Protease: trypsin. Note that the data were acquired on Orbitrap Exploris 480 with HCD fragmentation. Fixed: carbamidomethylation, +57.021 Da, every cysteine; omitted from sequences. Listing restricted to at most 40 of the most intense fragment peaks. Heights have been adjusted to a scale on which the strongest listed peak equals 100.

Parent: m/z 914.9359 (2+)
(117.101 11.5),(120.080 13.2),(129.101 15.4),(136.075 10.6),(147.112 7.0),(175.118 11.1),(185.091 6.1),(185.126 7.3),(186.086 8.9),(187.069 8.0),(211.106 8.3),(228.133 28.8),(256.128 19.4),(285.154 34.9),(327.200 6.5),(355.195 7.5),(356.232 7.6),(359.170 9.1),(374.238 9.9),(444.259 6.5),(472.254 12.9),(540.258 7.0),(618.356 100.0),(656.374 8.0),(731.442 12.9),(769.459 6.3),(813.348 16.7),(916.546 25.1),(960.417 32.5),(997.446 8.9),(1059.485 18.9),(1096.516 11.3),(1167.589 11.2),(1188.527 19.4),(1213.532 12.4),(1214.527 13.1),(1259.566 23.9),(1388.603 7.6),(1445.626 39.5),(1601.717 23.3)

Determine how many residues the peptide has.
It contains 17 residues.

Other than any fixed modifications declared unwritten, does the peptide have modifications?
None.

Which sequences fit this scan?
1. VQGVGEAEVFGSEYAMR (confidence 90%)

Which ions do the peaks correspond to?
m/z 120.080: imm. F
m/z 136.075: imm. Y
m/z 175.118: y1
m/z 186.086: int QG
m/z 187.069: int GE
m/z 211.106: b2-NH3
m/z 228.133: b2
m/z 285.154: b3
m/z 540.258: y4
m/z 813.348: y7
m/z 960.417: y8
m/z 1059.485: y9
m/z 1188.527: y10
m/z 1259.566: y11
m/z 1388.603: y12
m/z 1445.626: y13
m/z 1601.717: y15

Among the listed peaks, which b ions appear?
b2 and b3.

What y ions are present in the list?
y1, y4, y7, y8, y9, y10, y11, y12, y13 and y15.

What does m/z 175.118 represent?
m/z 175.118 is due to y1, that is, the last residue (R), charge 1+.